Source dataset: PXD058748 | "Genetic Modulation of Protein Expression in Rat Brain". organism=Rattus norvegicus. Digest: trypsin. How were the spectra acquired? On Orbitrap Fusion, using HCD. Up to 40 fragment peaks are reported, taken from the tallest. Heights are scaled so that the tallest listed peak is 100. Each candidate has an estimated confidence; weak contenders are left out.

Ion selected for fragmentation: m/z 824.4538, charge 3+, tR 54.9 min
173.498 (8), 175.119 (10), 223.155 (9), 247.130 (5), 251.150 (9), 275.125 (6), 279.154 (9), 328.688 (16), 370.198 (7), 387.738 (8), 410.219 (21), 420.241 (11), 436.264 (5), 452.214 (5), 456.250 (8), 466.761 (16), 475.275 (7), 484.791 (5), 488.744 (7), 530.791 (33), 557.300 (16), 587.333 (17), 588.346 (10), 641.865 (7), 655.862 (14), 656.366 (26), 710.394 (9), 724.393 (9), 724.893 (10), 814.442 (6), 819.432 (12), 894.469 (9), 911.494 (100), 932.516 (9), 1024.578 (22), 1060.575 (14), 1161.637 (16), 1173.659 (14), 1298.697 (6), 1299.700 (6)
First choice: [TMTpro]-DHVYLQLHHLPPEQLATR (0.99)
Share of listed intensity explained: 88%; Cleavages seen: 13 of 17; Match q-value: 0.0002; From protein: Succinate dehydrogenase [ubiquinone] flavoprotein subunit, mitochondrial (Sdha, Q920L2); Precursor neutral mass: 2470.340 Da; Stretches of unproven order: P12-E13, Q14-T17
Fragment annotation: y1 (175.119), int LH-CO (223.155), int HH-CO (247.130), int LH (251.150), int HH (275.125), b2 2+ (279.154), b3 2+ (328.688), b4 2+ (410.219), b1 (420.241), int PPEQ (452.214), y8 2+ (456.250), b5 2+ (466.761), b6 2+ (530.791), b2 (557.300), b7 2+ (587.333), y5 (588.346), b8 2+ (655.862), b3 (656.366), b9 2+ (724.393), b9 2+ 13C (724.893), y7 (814.442), b4 (819.432), y8-NH3 (894.469), y8 (911.494), b5 (932.516), y9 (1024.578), b6 (1060.575), y10 (1161.637), b7 (1173.659), y11 (1298.697), y11 13C (1299.700)